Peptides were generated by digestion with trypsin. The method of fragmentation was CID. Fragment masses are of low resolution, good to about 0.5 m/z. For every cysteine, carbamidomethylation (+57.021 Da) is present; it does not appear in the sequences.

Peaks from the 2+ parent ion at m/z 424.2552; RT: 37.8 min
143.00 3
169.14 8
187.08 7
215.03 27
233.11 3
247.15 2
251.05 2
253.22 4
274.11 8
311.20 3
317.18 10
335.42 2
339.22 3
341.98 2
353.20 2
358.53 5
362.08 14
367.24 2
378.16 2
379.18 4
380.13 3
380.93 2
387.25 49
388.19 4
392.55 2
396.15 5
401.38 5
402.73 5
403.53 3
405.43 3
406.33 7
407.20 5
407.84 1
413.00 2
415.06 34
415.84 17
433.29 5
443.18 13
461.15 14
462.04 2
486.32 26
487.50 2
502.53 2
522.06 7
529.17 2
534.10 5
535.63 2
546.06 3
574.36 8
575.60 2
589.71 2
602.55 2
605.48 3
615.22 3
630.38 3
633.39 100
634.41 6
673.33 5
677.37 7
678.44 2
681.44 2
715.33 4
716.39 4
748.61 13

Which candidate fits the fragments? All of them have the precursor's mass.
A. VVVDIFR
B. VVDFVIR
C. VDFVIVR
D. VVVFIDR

C, VDFVIVR.

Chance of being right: 99%
Identified fragments: y2 at 274.11, y3 at 387.25, y4 at 486.32, y5 at 633.39, y5^2 at 317.18, b2 at 215.03, b3 at 362.08, b4 at 461.15, b5 at 574.36, b6 at 673.33, b4-H2O at 443.18, a2 at 187.08, prec-H2O^2 at 415.06, y3 iso1 at 388.19, b4 iso1 at 462.04, y4 iso1 at 487.50, y5 iso1 at 634.41